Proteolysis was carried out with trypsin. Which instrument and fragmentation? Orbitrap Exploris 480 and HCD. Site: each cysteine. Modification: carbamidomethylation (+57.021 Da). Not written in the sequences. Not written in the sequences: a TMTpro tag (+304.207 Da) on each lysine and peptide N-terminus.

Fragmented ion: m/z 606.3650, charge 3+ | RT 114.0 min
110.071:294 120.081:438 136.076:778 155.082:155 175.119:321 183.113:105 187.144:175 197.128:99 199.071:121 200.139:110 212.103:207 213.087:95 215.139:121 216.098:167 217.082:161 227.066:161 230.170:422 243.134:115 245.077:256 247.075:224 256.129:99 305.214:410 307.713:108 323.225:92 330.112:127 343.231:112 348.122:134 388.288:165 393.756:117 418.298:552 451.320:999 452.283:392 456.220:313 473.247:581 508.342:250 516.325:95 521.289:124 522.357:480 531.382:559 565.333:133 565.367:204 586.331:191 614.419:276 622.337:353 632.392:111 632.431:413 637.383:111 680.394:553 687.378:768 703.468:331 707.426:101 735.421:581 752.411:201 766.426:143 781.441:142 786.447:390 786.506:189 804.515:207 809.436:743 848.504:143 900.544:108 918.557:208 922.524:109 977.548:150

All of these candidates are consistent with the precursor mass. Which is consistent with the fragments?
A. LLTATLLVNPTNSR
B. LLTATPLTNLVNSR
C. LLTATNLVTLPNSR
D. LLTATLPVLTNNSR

Answer: C (LLTATNLVTLPNSR). b and y ions that find a matching peak: 6 for A, 6 for B, 11 for C and 6 for D.

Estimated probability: 99%
Peaks accounted for: 175.119 [y1] | 473.247 [y4] | 586.331 [y5] | 687.378 [y6] | 786.447 [y7] | 418.298 [b1] | 531.382 [b2] | 632.431 [b3] | 703.468 [b4] | 804.515 [b5] | 918.557 [b6] | 456.220 [y4-NH3] | 614.419 [b3-H2O] | 786.506 [b5-H2O] | 900.544 [b6-H2O] | 305.214 [cleaved tag]
Further peaks fit a co-eluting peptide: FLDELEDEAK/3 at m/z 606.33, with 451.320 [y1] | 522.357 [y2] | 565.367 [b2] | 680.394 [b3] | 766.426 [y4] | 809.436 [b4] | 922.524 [b5]